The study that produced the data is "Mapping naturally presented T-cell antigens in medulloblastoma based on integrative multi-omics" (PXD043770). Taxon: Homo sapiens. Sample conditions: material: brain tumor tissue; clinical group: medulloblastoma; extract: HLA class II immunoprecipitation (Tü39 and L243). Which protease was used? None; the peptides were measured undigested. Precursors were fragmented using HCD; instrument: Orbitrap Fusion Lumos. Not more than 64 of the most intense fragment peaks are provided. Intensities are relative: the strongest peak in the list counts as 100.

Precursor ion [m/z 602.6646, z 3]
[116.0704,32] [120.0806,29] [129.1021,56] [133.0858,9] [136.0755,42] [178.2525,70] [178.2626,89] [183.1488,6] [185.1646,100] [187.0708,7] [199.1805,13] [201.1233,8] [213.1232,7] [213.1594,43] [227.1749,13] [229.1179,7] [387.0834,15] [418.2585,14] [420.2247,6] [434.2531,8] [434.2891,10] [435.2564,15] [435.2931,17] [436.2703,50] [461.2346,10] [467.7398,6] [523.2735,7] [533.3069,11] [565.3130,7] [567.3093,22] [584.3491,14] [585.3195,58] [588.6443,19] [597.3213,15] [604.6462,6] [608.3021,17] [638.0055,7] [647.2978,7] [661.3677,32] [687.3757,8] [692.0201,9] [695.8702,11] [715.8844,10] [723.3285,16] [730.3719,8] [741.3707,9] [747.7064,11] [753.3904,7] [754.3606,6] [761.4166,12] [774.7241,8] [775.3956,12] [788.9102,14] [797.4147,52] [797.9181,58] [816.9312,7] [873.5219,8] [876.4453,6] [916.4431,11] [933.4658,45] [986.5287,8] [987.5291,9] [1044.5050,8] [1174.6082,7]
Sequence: LVYGAKLQPLDFKENA
Estimated confidence: almost certain, 99%
Mods: none | Chemical formula: C84H132N20O24 | Monoisotopic mass: 1804.9723 Da | Precursor error: -0.2 ppm | Intensity explained: 39% | Bonds covered: 8 of 15 | Protein's organism: Homo sapiens | Measured neutral mass: 1804.972 Da | Order not fixed by the main ion series: L1-V2, A5-K6, L7-Q8, P9-L10, K13-A16
Fragment assignments: 185.1646: a2; 797.9181: y14^2 M+1; 797.4147: y14^2; 933.4658: y8; 213.1594: b2; 136.0755: immonium Y; 120.0806: immonium F; 608.3021: y5; 723.3285: y6; 788.9102: y14-NH3^2; 916.4431: y8-NH3; 715.8844: y13^2; 461.2346: y4; 1044.5050: y9-NH3; 730.3719: int PLDFKE; 873.5219: b8; 687.3757: y12^2; 187.0708: y2-NH3; 1174.6082: y10; 420.2247: int YGAK